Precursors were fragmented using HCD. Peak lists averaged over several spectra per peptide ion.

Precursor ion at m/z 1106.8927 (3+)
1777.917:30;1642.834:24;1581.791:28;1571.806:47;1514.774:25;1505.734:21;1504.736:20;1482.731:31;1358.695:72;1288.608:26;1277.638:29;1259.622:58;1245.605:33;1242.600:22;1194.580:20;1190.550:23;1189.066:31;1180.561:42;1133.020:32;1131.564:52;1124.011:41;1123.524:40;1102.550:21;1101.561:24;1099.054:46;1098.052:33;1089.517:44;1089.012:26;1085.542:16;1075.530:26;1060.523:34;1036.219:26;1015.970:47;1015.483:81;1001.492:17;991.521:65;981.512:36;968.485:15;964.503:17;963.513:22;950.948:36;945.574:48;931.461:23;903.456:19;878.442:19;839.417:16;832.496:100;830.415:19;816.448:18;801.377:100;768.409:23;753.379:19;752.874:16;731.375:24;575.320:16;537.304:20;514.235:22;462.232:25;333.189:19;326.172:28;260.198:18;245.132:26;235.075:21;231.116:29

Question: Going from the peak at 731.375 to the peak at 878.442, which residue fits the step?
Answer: For a gap of 147.067, the match is phenylalanine (F), with residue mass 147.068.

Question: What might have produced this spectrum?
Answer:
- RTETKDFLPGMLDATAGGVVQADEQLLESAR 0.99

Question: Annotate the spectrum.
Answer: y3 = 333.189, y4 = 462.232, int(PGMLD) = 514.235, y5 = 575.320, b6 = 731.375, b13²⁺ = 752.874, b13²⁺ 13C = 753.379, y7 = 816.448, b15-NH3²⁺ = 830.415, b7 = 878.442, b18²⁺ = 931.461, b8 = 991.521, y9 = 1060.523, b21-H2O²⁺ = 1085.542, y10 = 1131.564, y11-NH3 = 1242.600, y11 = 1259.622, y12 = 1358.695, b13 = 1504.736, b13 13C = 1505.734, y14 = 1514.774, y15 = 1571.806, y30²⁺ = 1581.791, y16 = 1642.834

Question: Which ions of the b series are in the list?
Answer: b6, b7, b8, b13 and b18.

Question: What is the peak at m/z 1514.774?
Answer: Ion: y14. m/z: 1514.774. Corresponds to the last 14 residues (GVVQADEQLLESAR), charge 1+.